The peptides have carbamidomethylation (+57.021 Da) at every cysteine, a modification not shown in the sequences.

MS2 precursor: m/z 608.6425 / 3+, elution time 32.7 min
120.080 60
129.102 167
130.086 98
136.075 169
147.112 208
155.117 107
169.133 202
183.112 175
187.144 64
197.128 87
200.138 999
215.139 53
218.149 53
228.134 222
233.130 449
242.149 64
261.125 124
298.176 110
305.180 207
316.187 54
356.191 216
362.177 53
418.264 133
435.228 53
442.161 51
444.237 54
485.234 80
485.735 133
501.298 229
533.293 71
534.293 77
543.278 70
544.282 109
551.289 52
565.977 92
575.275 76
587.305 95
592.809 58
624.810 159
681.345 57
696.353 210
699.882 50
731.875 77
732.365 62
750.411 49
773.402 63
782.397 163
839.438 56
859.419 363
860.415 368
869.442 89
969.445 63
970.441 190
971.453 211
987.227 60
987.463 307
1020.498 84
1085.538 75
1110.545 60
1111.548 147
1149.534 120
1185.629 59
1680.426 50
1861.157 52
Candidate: M[Oxidation]LTTLVEDEM[Oxidation]KPGSLK
Posterior probability: 0.99
Formula: C77H134N18O28S2
Calculated mass: 1822.9056 Da
Precursor error: +0.0 ppm
Matched intensity: 32%
Bonds covered: 8 of 15
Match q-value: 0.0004
From protein: 26S proteasome non-ATPase regulatory subunit 2 (rpn-1, Q9GZH5)
Residues: 889-904
Observed mass: 1822.906 Da
Peaks accounted for:
mz,ion
147.11,y1
501.30,y5
1020.50,y9
1149.53,y10
575.28,y10^2
624.81,y11^2
681.35,y12^2
731.88,y13^2
782.40,y14^2
261.13,b2
362.18,b3
129.10,y1-H2O
130.09,y1-NH3
242.15,y5-H2O^2
444.24,y8-H2O^2
1085.54,y10-CH4SO
543.28,y10-CH4SO^2
592.81,y11-CH4SO^2
197.13,b2-CH4SO
298.18,b3-CH4SO
233.13,a2
587.31,parent-CH4SO^3
316.19,internal LTT

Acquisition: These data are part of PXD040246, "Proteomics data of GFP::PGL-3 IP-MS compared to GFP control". Sampled organism(s): Caenorhabditis elegans. Experimental condition: material: embryos; treatment: heat stress (26 °C); extract: GFP-Trap immunoprecipitation. The protease here was trypsin. Instrument: Orbitrap Exploris 480 (fragmentation by HCD).